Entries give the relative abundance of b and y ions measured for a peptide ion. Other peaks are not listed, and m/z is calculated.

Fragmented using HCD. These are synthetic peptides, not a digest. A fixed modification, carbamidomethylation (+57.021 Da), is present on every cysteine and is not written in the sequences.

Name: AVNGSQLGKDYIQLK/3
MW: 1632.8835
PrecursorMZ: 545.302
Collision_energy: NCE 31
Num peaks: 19
147.113 8 y1
171.113 23 b2
260.197 9 y2
285.156 2 b3
342.177 1 b4
388.255 6 y3
482.777 2 y8 2+
501.340 2 y4
557.268 1 b6
603.348 4 y10 2+
646.864 7 y11 2+
664.403 5 y5
675.375 23 y12 2+
732.396 100 y13 2+
779.430 6 y6
781.930 5 y14 2+
907.525 2 y7
964.546 13 y8
1077.630 6 y9

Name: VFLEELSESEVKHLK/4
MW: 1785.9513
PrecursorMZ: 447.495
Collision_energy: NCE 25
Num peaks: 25
147.113 16 y1
247.144 11 b2
260.197 4 y2
312.713 2 y5 2+
352.861 6 y9 3+
360.228 7 b3
377.235 1 y6 2+
390.556 2 y10 3+
397.256 4 y3
420.751 18 y7 2+
485.272 15 y8 2+
489.271 9 b4
514.279 2 y13 3+
525.351 3 y4
528.788 100 y9 2+
563.302 2 y14 3+
585.330 17 y10 2+
618.313 15 b5
624.419 3 y5
649.851 6 y11 2+
714.372 5 y12 2+
731.397 1 b6
753.462 2 y6
840.494 6 y7
1056.568 1 y9

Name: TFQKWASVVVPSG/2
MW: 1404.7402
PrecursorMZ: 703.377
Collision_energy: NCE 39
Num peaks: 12
163.071 9 y2
249.123 7 b2
260.124 100 y3
359.193 4 y4
377.182 7 b3
505.277 3 b4
691.356 7 b5
762.393 5 b6
849.425 4 b7
948.494 5 b8
1029.573 1 y10
1047.562 1 b9

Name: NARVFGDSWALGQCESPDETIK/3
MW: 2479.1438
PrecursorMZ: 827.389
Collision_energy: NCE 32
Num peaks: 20
147.113 27 y1
186.087 12 b2
361.245 20 y3
441.257 17 b4
490.287 21 y4
552.765 14 b10 2+
702.367 82 y6
760.374 62 b7
789.399 84 y7
847.406 67 b8
918.441 33 y8
1033.485 37 b9
1078.472 76 y9
1104.522 100 b10
1217.606 43 b11
1263.552 77 y11
1274.628 19 b12
1376.636 22 y12
1402.686 22 b13
1447.673 19 y13

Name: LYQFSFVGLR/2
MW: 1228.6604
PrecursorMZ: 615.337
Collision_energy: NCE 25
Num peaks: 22
175.119 6 y1
277.155 44 b2
288.203 3 y2
296.184 1 y5 2+
339.700 2 y6 2+
345.224 32 y3
405.213 40 b3
413.235 1 y7 2+
444.293 19 y4
477.264 31 y8 2+
552.282 7 b4
558.795 15 y9 2+
591.361 19 y5
639.314 2 b5
678.393 58 y6
786.382 1 b6
825.462 100 y7
885.451 2 b7
942.472 1 b8
953.520 85 y8
1055.556 1 b9
1116.584 7 y9

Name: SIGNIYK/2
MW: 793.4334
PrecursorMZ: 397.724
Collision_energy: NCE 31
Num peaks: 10
147.113 12 y1
201.123 11 b2
258.145 1 b3
310.176 45 y2
354.208 1 y6 2+
372.188 1 b4
423.260 7 y3
537.303 3 y4
594.325 100 y5
707.409 4 y6